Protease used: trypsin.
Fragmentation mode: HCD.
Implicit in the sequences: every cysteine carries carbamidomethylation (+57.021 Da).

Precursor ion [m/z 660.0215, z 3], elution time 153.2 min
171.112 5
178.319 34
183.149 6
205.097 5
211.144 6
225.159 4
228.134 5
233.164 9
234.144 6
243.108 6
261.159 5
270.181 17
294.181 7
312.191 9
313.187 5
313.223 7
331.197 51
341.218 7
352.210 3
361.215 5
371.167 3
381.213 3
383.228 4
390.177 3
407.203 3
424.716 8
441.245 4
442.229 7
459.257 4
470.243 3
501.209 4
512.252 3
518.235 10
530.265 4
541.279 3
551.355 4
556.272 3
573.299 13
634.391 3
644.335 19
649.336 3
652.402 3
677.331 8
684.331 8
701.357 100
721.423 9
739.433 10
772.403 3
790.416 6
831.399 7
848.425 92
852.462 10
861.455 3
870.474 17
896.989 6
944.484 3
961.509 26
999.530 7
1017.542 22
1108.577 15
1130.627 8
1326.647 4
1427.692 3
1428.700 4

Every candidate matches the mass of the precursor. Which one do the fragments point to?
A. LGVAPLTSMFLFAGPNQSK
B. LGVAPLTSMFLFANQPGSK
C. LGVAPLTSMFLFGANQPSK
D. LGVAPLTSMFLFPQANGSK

C
Matches (b and y ions) = 18 for A, 17 for B, 21 for C and 17 for D.

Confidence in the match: 99%
Peak identities: 171.112 is b2 | 183.149 is internal PL-CO | 205.097 is internal FG | 211.144 is internal PL | 228.134 is internal GVA | 233.164 is internal FL-CO | 234.144 is y2 | 243.108 is internal NQ | 261.159 is internal FL | 270.181 is b3 | 294.181 is internal PLT-H2O | 312.191 is internal PLT | 313.187 is y3-H2O | 313.223 is a4 | 331.197 is y3 | 341.218 is b4 | 371.167 is internal GANQ | 383.228 is internal APLT | 390.177 is internal FGAN | 424.716 is y8++ | 441.245 is y4-H2O | 442.229 is y4-NH3 | 459.257 is y4 | 530.265 is internal PLTSM | 551.355 is b6 | 556.272 is y5-NH3 | 573.299 is y5 | 634.391 is b7-H2O | 644.335 is y6 | 652.402 is b7 | 677.331 is internal PLTSMF | 684.331 is y7-NH3 | 701.357 is y7 | 721.423 is b8-H2O | 739.433 is b8 | 831.399 is y8-NH3 | 848.425 is y8 | 852.462 is b9-H2O | 870.474 is b9 | 944.484 is y9-NH3 | 961.509 is y9 | 999.530 is b10-H2O | 1017.542 is b10 | 1108.577 is y10 | 1130.627 is b11 | 1326.647 is y12 | 1427.692 is y13 | 1428.700 is y13 iso1